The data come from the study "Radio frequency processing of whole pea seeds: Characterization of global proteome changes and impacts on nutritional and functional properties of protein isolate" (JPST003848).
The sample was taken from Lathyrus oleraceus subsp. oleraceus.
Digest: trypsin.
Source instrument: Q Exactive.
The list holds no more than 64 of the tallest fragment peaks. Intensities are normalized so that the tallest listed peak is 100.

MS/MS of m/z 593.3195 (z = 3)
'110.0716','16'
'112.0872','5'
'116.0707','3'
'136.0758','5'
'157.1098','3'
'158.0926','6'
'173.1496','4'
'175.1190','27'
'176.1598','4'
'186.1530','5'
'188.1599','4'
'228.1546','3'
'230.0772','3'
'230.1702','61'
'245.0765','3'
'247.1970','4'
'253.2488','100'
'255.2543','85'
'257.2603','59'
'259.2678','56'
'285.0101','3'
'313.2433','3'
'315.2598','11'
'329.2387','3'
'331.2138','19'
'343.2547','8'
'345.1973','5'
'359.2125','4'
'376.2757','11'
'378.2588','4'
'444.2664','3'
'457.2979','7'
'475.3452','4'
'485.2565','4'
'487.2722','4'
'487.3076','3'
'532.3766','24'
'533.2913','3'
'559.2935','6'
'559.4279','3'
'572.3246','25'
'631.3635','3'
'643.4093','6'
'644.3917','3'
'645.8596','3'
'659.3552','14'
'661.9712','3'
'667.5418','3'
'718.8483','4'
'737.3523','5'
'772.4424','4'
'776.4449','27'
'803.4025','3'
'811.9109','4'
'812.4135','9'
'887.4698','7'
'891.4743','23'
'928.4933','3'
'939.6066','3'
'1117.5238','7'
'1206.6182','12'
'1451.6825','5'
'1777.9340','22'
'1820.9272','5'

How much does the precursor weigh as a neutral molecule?
Take the m/z, subtract 1.00728, multiply what remains by 3, and you get 1776.937 Da.

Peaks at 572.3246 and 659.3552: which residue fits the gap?
Difference 87.0306, in line with serine (S) (residue mass 87.0320).

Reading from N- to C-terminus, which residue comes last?
R (arginine).

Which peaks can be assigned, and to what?
112.0872 (immonium R-NH3); 157.1098 (y1-H2O); 158.0926 (y1-NH3); 175.1190 (y1); 230.1702 (tag ion); 315.2598 (a1); 331.2138 (y3 2+); 343.2547 (b1); 457.2979 (b2); 532.3766 (y2); 572.3246 (b3); 631.3635 (a4); 643.4093 (y3-H2O); 644.3917 (y3-NH3); 659.3552 (b4); 772.4424 (b5); 776.4449 (y4); 887.4698 (b6); 891.4743 (y5); 1117.5238 (b8); 1206.6182 (y8); 1777.9340 (precursor)

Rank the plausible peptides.
(tmt)-LNDSIDDDEK(tmt)R
Confidence in the match: 0.99
Other possibilities: nothing close